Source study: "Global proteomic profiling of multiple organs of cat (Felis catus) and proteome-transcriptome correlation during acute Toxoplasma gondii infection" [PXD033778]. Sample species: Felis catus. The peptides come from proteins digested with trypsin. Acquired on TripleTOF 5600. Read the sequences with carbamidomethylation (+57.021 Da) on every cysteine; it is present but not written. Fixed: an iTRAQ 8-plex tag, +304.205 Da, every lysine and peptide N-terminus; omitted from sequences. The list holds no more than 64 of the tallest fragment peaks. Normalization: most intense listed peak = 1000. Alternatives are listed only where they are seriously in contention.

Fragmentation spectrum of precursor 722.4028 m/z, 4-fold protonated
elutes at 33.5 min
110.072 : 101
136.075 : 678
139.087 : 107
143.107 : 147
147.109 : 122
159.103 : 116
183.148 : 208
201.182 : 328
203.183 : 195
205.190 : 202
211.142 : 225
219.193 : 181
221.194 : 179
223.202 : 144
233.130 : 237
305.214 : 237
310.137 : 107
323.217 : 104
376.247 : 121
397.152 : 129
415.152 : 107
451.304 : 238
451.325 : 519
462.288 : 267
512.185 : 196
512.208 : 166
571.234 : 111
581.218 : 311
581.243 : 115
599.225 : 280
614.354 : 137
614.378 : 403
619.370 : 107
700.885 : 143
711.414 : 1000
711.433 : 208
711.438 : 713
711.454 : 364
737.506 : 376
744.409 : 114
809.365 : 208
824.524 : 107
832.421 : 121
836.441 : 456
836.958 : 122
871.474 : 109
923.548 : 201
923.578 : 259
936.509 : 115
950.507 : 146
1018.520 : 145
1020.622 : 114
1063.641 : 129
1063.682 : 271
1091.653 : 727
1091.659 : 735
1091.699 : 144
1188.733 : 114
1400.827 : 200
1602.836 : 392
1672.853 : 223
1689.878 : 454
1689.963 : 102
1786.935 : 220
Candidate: KGEPAPPDSDSPLYLPYK
How sure: 99%
Monoisotopic mass: 2885.5943 Da | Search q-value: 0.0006 | Protein match: Ribosome receptor lysine/proline rich domain-containing protein (RRBP1, A0ABI7VW53) | Position in protein: 711-728 | Neutral mass: 2885.582 Da | Stretches of unproven order: G2-E3, P7-D8
Assigned peaks:
110.072 : 101 "?"
136.075 : 678 "immonium Y"
139.087 : 107 "?"
143.107 : 147 "?"
147.109 : 122 "?"
159.103 : 116 "?"
183.148 : 208 "?"
201.182 : 328 "?"
203.183 : 195 "?"
205.190 : 202 "?"
211.142 : 225 "?"
219.193 : 181 "?"
221.194 : 179 "?"
223.202 : 144 "?"
233.130 : 237 "?"
305.214 : 237 "?"
310.137 : 107 "internal PPD"
323.217 : 104 "?"
376.247 : 121 "?"
397.152 : 129 "?"
415.152 : 107 "?"
451.304 : 238 "?"
451.325 : 519 "y1"
462.288 : 267 "b3(2+)"
512.185 : 196 "?"
512.208 : 166 "?"
571.234 : 111 "?"
581.218 : 311 "?"
581.243 : 115 "?"
599.225 : 280 "internal PPDSDS"
614.354 : 137 "?"
614.378 : 403 "y2"
619.370 : 107 "?"
700.885 : 143 "b8(2+)"
711.414 : 1000 "?"
711.433 : 208 "y3"
711.438 : 713 "?"
711.454 : 364 "?"
737.506 : 376 "b1"
744.409 : 114 "b9(2+)"
809.365 : 208 "?"
824.524 : 107 "y4"
832.421 : 121 "?"
836.441 : 456 "b11-18(2+)"
836.958 : 122 "?"
871.474 : 109 "?"
923.548 : 201 "?"
923.578 : 259 "b3"
936.509 : 115 "?"
950.507 : 146 "b13(2+)"
1018.520 : 145 "?"
1020.622 : 114 "b4"
1063.641 : 129 "?"
1063.682 : 271 "?"
1091.653 : 727 "?"
1091.659 : 735 "b5"
1091.699 : 144 "?"
1188.733 : 114 "b6"
1400.827 : 200 "?"
1602.836 : 392 "b10"
1672.853 : 223 "b11-17"
1689.878 : 454 "b11"
1689.963 : 102 "?"
1786.935 : 220 "b12"